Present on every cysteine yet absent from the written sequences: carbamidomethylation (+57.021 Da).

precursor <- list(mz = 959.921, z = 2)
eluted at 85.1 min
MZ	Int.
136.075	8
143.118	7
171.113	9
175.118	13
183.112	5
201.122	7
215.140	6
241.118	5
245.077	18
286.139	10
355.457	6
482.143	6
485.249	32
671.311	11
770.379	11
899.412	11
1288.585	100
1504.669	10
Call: LGDEDTPYEEVADFYR, 0.99
Modified residues: none
Molecular formula: C85H119N19O32
Bonds covered: 9 of 15
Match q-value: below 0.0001
Protein match: J domain-containing protein (PANT1444_LOCUS13592, A0A7S0EWR3)
Protein positions: 251-266
Species: Phaeocystis antarctica
Observed mass: 1917.827 Da
Order taken from the database: L1-G2, D5-T6, P7-E9, A12-D13, F14-Y15
Peak identities: 136.08 immonium Y, 143.12 a2, 171.11 b2, 175.12 y1, 245.08 int. DE, 286.14 b3, 485.25 y3, 671.31 y5, 770.38 y6, 899.41 y7, 1288.59 y10, 1504.67 y12

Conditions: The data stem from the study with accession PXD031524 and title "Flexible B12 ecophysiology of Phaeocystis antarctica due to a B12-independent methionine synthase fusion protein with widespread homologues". Sample species: Phaeocystis antarctica. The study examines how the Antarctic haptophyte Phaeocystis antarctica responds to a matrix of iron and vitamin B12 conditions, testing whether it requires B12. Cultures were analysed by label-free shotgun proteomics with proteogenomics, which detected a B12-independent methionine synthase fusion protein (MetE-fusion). Protein digestion was performed with trypsin. MS/MS acquired on Q Exactive.